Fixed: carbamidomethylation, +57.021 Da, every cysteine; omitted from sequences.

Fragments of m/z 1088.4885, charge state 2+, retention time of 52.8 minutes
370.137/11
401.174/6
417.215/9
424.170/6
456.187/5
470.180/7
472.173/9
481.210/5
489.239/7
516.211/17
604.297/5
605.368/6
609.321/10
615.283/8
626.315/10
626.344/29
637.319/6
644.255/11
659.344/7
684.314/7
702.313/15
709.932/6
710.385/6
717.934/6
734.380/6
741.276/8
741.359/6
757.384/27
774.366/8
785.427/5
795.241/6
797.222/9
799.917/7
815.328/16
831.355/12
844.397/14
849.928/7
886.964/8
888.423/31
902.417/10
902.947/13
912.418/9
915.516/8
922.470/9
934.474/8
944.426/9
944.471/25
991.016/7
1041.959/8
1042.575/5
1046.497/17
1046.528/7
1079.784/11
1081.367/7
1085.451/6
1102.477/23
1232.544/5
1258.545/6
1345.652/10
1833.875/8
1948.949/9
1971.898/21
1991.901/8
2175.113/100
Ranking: {"MGINPIMMSAGELESGNAGEPA": "high, 90%"}
Molecular formula: C89H146N24O33S3
Mass error: -1.0 ppm
Explained intensity: 27%
Backbone bonds with an ion: 8 of 21
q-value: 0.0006
Stretches of unproven order: M1-I6, S9-A10, G11-E12, G16-A22
Explained peaks:
615.283 y7
702.313 y8
831.355 y9
944.426 y10
626.344 b6
757.384 b7
888.423 b8
1046.497 b10
1232.544 b12
1345.652 b13
684.314 y8-H2O
609.321 b6-NH3
1971.898 b20-H2O

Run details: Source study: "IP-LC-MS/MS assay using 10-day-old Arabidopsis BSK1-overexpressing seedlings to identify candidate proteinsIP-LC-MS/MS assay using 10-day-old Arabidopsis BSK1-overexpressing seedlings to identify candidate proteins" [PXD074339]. The sample derives from Arabidopsis thaliana. Conditions of this sample: material: seedlings; time: 10 days; extract: anti-GFP immunoprecipitation. Proteins were digested with trypsin. MS2 spectra: CID, acquired on timsTOF Pro.